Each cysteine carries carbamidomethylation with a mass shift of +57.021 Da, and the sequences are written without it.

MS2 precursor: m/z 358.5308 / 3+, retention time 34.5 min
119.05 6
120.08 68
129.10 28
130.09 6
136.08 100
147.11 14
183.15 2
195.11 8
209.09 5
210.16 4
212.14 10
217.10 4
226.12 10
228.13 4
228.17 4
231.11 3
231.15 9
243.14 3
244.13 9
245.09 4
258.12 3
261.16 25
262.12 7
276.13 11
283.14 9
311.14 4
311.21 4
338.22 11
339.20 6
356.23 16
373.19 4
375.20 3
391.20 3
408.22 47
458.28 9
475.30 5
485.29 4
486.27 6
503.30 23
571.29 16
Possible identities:
- KVQFYFNK (99%)
Modified residues: none
Formula: C53H76N12O12
Mass error: +0.0 ppm
Explained intensity: 84%
Bonds covered: 6 of 7
Organism: Homo sapiens
Observed mass: 1072.571 Da
Peak assignments:
- Imm-F, 120.08
- y_1-H2O, 129.10
- y_1-NH3, 130.09
- Imm-Y, 136.08
- y_1, 147.11
- b_2-H2O, 210.16
- int(VQ), 228.13
- b_2, 228.17
- b_4-H2O(2+), 243.14
- y_2-NH3, 244.13
- y_2, 261.16
- int(FN), 262.12
- int(QF), 276.13
- int(FY-CO), 283.14
- int(FY), 311.14
- b_3-H2O, 338.22
- b_3-NH3, 339.20
- b_3, 356.23
- y_3-NH3, 391.20
- y_3, 408.22
- a_4, 475.30
- b_4-H2O, 485.29
- b_4-NH3, 486.27
- b_4, 503.30
- y_4, 571.29

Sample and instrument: The analysed material came from Homo sapiens. Protease for the digest: trypsin. Precursor fragmentation: HCD.